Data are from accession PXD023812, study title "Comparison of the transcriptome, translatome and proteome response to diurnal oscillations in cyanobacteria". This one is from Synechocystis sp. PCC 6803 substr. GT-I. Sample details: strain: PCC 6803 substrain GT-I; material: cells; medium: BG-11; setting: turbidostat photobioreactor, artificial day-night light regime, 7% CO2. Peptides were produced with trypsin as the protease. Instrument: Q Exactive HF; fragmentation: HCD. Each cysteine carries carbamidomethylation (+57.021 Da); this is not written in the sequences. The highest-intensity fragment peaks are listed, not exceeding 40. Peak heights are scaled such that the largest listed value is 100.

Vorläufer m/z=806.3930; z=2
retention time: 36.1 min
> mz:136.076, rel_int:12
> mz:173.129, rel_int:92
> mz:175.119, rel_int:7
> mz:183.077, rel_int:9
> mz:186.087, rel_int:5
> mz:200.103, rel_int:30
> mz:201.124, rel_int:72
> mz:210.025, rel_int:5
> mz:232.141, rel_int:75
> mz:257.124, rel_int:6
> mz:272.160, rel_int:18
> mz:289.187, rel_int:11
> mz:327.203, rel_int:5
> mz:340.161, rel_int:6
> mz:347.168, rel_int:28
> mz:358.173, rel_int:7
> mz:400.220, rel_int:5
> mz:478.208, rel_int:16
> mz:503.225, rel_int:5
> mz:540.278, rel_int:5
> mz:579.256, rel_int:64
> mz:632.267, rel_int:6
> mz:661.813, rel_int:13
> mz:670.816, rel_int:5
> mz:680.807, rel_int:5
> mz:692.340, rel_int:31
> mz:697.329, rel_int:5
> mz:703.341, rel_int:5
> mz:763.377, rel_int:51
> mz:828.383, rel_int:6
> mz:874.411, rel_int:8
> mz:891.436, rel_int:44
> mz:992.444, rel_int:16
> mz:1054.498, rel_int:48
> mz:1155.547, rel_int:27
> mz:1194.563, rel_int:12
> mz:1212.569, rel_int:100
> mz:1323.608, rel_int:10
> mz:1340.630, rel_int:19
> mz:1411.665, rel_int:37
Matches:
- TVAQGTYQAITMN[Deamidated]GR (prob. 0.99)
Chemical formula: C67H110N20O24S | Matched intensity: 92% | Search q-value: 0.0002 | Source protein: Beta-ketoacyl-[acyl-carrier-protein] synthase III (fabH, P73951) | Organism: Synechocystis sp. | Measured neutral mass: 1610.771 Da
Marked peaks:
136.08,imm(Y)
173.13,a(2)+
175.12,y(1)+
186.09,QG internal
200.10,AQ internal
201.12,b(2)+
232.14,y(2)+
257.12,AQG internal
272.16,b(3)+
347.17,y(3)+
358.17,AQGT internal
400.22,b(4)+
478.21,y(4)+
540.28,b(6)-H2O+
579.26,y(5)+
661.81,y(12)-H2O++
670.82,y(12)++
692.34,y(6)+
697.33,y(13)-H2O++
703.34,b(7)-H2O+
763.38,y(7)+
874.41,y(8)-NH3+
891.44,y(8)+
1054.50,y(9)+
1155.55,y(10)+
1194.56,y(11)-H2O+
1212.57,y(11)+
1323.61,y(12)-NH3+
1340.63,y(12)+
1411.67,y(13)+